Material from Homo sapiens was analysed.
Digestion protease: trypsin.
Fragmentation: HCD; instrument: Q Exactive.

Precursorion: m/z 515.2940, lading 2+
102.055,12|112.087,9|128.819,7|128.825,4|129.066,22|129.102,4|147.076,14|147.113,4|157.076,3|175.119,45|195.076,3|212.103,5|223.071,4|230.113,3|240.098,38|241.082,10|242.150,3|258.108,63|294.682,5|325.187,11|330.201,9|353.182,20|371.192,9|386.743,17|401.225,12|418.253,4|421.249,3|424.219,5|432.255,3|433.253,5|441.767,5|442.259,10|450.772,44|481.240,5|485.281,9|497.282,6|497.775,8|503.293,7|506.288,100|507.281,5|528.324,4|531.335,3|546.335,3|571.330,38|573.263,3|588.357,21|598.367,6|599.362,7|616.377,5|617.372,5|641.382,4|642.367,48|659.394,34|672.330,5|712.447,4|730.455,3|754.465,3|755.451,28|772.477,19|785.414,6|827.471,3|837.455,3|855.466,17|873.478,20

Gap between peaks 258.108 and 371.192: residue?
That is a gap of 113.084, so it matches leucine or isoleucine (L/I) (residue mass 113.084).

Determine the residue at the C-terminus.
Arginine, symbol R.

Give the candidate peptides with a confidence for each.
EQIAGLSRR - 0.99

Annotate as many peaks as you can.
a1+ (102.055), Imm-R-NH3 (112.087), internal AG (129.066), y1+ (175.119), a2+ (230.113), b2-H2O+ (240.098), b2-NH3+ (241.082), internal QI (242.150), b2+ (258.108), y5++ (294.682), y6++ (330.201), b3-H2O+ (353.182), b3+ (371.192), y7++ (386.743), y3-NH3+ (401.225), y3+ (418.253), b4-H2O+ (424.219), y8-H2O++ (441.767), y8-NH3++ (442.259), y8++ (450.772), b5-H2O+ (481.240), precursor-H2O++ (506.288), y4+ (531.335), y5-NH3+ (571.330), y5+ (588.357), y6-H2O+ (641.382), y6-NH3+ (642.367), y6+ (659.394), y7-H2O+ (754.465), y7-NH3+ (755.451), y7+ (772.477), a8+ (827.471), b8-H2O+ (837.455), b8+ (855.466)

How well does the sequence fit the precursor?
The calculated m/z comes out at 515.2936, for an error of +0.7 ppm.